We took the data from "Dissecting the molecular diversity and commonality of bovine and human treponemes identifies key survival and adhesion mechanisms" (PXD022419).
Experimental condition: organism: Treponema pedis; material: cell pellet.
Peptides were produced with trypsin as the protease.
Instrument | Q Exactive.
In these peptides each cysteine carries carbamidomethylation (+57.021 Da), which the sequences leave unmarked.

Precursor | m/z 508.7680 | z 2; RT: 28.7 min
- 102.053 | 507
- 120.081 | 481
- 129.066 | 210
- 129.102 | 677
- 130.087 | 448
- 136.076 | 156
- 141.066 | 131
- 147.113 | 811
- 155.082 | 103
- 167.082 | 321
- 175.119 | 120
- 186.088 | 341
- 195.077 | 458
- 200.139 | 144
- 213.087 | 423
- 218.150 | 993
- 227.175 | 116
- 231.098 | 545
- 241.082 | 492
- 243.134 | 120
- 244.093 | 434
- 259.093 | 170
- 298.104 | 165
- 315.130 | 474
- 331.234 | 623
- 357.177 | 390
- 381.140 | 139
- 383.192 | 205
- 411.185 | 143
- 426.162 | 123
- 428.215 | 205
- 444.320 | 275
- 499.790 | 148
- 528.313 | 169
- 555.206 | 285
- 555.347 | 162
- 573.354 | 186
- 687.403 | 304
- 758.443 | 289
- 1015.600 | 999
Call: EEANELLAK (secure)
PTMs: none
Elemental formula: C43H73N11O17
Error: +2.8 ppm
Intensity explained: 66%
Protein match: Fructose-bisphosphate aldolase class 1 (fda, S5ZL84)
Location: 255-263
Fragment annotation: y2 218.150, y1 147.113, y1-H2O 129.102, y3 331.234, a2 231.098, a1 102.053, b2-H2O 241.082, internal-EAN 315.130, y1-NH3 130.087, internal-NE 244.093, internal-NEL 357.177, internal-AN 186.088, y6 687.403, y7 758.443, b5-H2O 555.206, y4 444.320, internal-ANEL 428.215, b2 259.093, y5-H2O 555.347, y2-H2O 200.139, b4-H2O 426.162, internal-EL 243.134, internal-LL 227.175